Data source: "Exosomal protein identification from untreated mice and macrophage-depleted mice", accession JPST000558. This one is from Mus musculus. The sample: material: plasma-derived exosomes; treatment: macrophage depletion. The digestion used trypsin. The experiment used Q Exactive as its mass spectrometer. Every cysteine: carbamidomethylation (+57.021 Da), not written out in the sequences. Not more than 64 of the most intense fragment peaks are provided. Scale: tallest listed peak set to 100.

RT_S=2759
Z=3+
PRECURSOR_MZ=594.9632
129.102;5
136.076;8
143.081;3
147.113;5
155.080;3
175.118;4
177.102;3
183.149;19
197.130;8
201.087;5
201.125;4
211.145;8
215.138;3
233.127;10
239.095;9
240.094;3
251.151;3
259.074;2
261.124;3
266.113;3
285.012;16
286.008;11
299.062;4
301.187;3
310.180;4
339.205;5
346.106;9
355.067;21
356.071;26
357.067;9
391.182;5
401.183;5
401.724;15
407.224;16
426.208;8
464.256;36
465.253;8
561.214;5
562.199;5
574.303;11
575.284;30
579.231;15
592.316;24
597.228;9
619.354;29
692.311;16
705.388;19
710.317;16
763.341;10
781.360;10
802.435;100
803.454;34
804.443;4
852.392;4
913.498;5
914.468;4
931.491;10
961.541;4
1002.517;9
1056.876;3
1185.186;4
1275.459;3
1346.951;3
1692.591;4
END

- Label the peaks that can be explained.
  m/z 147.113: y1+ +K
m/z 310.180: y2+ +Y
m/z 407.224: y3+ +P
m/z 464.256: y4+ +G
m/z 592.316: y5+ +Q
m/z 705.388: y6+ +I
m/z 802.435: y7+ +P
m/z 401.724: y7++
m/z 931.491: y8+ +E
m/z 1002.517: y9+ +A
m/z 597.228: b5+
m/z 710.317: b6+ +L
m/z 781.360: b7+ +A
m/z 852.392: b8+ +A
m/z 129.102: y1-H2O+
m/z 575.284: y5-NH3+
m/z 914.468: y8-NH3+
m/z 259.074: b2-NH3+
m/z 346.106: b3-NH3+
m/z 579.231: b5-H2O+
m/z 692.311: b6-H2O+
m/z 763.341: b7-H2O+
m/z 143.081: int. AA
m/z 155.080: int. GP
m/z 183.149: int. PI-CO
m/z 201.087: int. AE
m/z 201.125: int. SL
m/z 211.145: int. PI
m/z 233.127: int. PY-CO
m/z 261.124: int. PY
m/z 339.205: int. PIQ
m/z 136.076: immonium Y

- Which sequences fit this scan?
  QM[+15.9949]SFSLAAEPIQGPYK [0.99]

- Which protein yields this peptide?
  Murinoglobulin-1 (Mug1, P28665), residues 189 to 204 (not unique: other genes encoding it, 1).

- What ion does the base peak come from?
  The ion y7+ accounts for m/z 802.435: the last 7 residues (PIQGPYK), charge 1+.

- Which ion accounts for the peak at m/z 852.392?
  Assignment for m/z 852.392: b8+, i.e. the first 8 residues (QMSFSLAA), charge 1+.